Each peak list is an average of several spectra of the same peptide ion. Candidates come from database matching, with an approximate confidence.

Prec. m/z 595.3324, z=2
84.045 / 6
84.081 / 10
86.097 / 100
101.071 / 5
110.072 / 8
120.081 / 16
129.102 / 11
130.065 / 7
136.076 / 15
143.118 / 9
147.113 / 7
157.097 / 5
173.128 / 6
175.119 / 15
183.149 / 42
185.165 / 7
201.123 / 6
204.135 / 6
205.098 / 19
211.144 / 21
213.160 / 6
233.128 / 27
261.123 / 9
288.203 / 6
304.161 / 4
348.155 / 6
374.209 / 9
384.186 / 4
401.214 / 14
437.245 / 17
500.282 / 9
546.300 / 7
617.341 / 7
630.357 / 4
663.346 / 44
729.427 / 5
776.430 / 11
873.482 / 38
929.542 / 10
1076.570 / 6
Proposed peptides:
1. PYSIVNQALGK [very strong, 99%]
Modified residues: none | Formula: C54H88N14O16 | Calculated mass: 1188.6503 Da | Backbone bonds with an ion: 6 of 10 | Protein match: DNA-directed RNA polymerase subunit beta' (rpoC, P0A8T7) | Residues: 588-598 | Taxon: Escherichia coli | Residues the ladder does not order: P1-Y2, N6-L9
Explained peaks:
84.05	imm(Q-NH3)
84.08	imm(K-NH3)
86.10	imm(L/I)
101.07	imm(Q)
129.10	y(1)-H2O
136.08	imm(Y)
147.11	y(1)
204.14	y(2)
233.13	a(2)
261.12	b(2)
348.16	b(3)
630.36	y(6)
729.43	y(7)
929.54	y(9)

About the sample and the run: The sample was sourced from Escherichia coli. Fragmentation was done with HCD.